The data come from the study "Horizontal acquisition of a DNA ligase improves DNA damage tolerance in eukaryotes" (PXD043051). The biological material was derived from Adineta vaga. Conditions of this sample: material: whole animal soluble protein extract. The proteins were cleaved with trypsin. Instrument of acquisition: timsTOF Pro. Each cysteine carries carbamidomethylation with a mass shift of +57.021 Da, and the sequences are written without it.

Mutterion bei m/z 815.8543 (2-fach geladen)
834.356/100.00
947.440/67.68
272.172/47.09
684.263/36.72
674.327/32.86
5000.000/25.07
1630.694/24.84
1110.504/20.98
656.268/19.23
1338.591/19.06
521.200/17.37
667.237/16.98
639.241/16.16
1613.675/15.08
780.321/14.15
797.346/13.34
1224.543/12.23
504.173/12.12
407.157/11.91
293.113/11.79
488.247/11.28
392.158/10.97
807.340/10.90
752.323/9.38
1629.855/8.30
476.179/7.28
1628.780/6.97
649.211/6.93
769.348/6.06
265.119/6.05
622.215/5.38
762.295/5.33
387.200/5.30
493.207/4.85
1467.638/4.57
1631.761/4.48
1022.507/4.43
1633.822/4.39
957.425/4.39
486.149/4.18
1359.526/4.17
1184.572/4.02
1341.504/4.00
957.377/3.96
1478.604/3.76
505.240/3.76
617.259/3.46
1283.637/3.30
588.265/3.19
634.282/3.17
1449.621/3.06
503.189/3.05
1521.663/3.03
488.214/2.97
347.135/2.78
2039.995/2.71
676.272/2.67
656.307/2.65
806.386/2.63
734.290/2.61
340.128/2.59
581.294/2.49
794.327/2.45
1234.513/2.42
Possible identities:
  YENNYICWTDPR [very high, 99%]
Formula: C72H99N19O23S; Calculated mass: 1629.6882 Da; Precursor error: +3.6 ppm; Share of listed intensity explained: 75%; Backbone bonds with an ion: 10 of 11; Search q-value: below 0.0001; Precursor neutral mass: 1629.694 Da; Order not shown by the fragments: P11-R12
Assignments: 834.356 = y6 | 947.440 = y7 | 272.172 = y2 | 684.263 = b5 | 674.327 = y5 | 1630.694 = parent | 1110.504 = y8 | 656.268 = a5 | 1338.591 = y10 | 521.200 = b4 | 667.237 = b5-NH3 | 780.321 = b6-NH3 | 797.346 = b6 | 1224.543 = y9 | 504.173 = b4-NH3 | 407.157 = b3 | 293.113 = b2 | 488.247 = y4 | 392.158 = NNY internal | 807.340 = parent-NH3 2+ | 769.348 = a6 | 265.119 = a2 | 387.200 = y3 | 493.207 = a4 | 1467.638 = y11 | 1359.526 = b10 | 957.377 = b7 | 505.240 = NNYI internal | 1449.621 = y11-H2O | 503.189 = b4-H2O